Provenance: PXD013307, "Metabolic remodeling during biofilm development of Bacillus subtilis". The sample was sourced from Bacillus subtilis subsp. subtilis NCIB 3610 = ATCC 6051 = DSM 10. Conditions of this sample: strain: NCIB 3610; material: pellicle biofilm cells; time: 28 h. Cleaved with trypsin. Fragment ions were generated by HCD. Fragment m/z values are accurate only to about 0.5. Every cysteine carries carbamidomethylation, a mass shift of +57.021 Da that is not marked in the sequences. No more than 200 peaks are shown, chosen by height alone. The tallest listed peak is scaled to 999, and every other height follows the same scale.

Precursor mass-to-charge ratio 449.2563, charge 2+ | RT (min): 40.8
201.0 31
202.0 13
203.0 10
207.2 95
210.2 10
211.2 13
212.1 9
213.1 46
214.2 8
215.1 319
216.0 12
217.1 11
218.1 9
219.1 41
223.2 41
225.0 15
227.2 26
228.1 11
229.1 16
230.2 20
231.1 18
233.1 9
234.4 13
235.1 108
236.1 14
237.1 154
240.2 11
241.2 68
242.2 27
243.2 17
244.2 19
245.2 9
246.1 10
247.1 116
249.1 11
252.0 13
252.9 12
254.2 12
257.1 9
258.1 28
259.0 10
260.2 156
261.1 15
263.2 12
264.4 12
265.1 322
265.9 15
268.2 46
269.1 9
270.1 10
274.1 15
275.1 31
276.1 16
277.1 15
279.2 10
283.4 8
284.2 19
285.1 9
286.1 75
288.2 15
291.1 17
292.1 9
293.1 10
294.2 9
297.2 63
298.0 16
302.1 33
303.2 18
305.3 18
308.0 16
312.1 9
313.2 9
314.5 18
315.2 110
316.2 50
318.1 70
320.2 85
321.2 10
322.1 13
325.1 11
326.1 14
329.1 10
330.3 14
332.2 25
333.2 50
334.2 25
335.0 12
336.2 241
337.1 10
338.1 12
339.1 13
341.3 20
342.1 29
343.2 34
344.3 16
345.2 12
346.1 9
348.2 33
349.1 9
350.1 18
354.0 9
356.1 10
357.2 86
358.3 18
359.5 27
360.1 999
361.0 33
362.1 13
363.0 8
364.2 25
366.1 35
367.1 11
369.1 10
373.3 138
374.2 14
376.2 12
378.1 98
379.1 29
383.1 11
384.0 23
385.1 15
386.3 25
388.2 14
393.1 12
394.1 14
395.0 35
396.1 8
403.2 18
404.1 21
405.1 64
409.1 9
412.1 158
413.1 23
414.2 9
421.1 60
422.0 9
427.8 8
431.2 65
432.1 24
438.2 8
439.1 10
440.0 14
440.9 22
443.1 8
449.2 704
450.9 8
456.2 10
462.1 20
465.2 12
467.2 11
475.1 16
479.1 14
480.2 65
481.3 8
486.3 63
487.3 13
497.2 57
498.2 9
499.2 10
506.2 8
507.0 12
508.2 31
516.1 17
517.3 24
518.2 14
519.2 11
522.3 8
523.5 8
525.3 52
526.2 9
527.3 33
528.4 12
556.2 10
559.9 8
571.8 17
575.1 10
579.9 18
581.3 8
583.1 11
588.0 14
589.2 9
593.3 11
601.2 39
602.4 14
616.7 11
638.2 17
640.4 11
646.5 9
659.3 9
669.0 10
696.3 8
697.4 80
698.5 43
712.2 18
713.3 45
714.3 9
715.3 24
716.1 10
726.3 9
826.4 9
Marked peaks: 260.2 -> y2 +LK; 373.3 -> y3 +L; 486.3 -> y4 +I; 715.3 -> y6 +ND; 297.2 -> b3 +[-17.0265]-QAN; 412.1 -> b4 +D; 525.3 -> b5 +I; 697.4 -> y6-H2O; 508.2 -> b5-NH3; 374.2 -> y3 isotope; 413.1 -> b4 isotope; 487.3 -> y4 isotope; 526.2 -> b5 isotope; 716.1 -> y6 isotope
Assignment: [-17.0265]-QANDILLK, 90%
Modified residues: cyclisation to pyroglutamate on the N-terminus | Molecular formula: C40H68N10O13 | Precursor error: +1.5 ppm | Explained intensity: 11% | Bonds covered: 5 of 7 | From protein: Adenylosuccinate lyase (purB, P12047) | Residues: 108-115 | Taxon: Bacillus subtilis | Precursor neutral mass: 896.498 Da